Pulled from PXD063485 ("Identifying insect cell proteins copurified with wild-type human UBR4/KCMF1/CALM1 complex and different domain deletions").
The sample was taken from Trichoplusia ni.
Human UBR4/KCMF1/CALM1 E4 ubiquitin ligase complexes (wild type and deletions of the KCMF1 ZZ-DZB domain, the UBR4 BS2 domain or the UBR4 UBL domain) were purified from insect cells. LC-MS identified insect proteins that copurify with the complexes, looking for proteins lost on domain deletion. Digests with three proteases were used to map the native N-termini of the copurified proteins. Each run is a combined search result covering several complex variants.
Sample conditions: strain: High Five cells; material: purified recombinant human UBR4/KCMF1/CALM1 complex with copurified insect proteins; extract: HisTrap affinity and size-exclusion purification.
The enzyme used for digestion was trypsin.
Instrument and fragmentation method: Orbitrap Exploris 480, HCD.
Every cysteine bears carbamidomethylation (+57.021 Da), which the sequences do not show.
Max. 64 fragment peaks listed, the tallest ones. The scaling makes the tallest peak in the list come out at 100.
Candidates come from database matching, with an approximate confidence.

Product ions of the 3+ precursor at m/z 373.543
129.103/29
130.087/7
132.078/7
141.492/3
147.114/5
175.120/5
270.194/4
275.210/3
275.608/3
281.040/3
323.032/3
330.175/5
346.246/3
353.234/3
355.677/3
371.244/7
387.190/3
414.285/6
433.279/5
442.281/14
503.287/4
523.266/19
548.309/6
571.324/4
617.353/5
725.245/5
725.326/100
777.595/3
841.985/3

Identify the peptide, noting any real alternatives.
RLTAEDSAKK (confidence 0.99)

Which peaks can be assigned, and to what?
129.103,y1-H2O
130.087,y1-NH3
147.114,y1
270.194,b2
275.210,y2
330.175,y6-H2O++
346.246,y3
353.234,b3-H2O
371.244,b3
414.285,a4
433.279,y4
442.281,b4
548.309,y5
571.324,b5

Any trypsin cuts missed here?
The peptide has 2, after R1 and K9.